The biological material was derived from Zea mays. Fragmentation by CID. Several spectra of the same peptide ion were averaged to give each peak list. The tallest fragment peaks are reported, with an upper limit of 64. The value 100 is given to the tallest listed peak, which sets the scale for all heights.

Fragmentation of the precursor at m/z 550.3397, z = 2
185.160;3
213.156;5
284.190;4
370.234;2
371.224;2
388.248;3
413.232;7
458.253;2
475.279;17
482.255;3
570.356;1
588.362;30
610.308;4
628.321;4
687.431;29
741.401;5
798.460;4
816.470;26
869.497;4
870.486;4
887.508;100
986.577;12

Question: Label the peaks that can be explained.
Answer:
y3 +QLK 388.248
y4 +S 475.279
y5 +L 588.362
y6 +V 687.431
y7 +E 816.470
y8 +A 887.508
y9 +V 986.577
b2 +LV 213.156
b3 +A 284.190
b4 +E 413.232
y3-H2O 370.234
y3-NH3 371.224
y4-NH3 458.253
y5-H2O 570.356
y7-H2O 798.460
y8-H2O 869.497
y8-NH3 870.486
a2 185.160

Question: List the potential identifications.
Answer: LVAEVLSQLK
Estimated confidence: almost certain
Next best: none in contention

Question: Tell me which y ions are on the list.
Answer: y3, y4, y5, y6, y7, y8 and y9.

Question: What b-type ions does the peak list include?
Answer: b2, b3 and b4.

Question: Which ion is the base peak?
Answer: That peak, m/z 887.508, is y8: the last 8 residues (AEVLSQLK), charge 1+.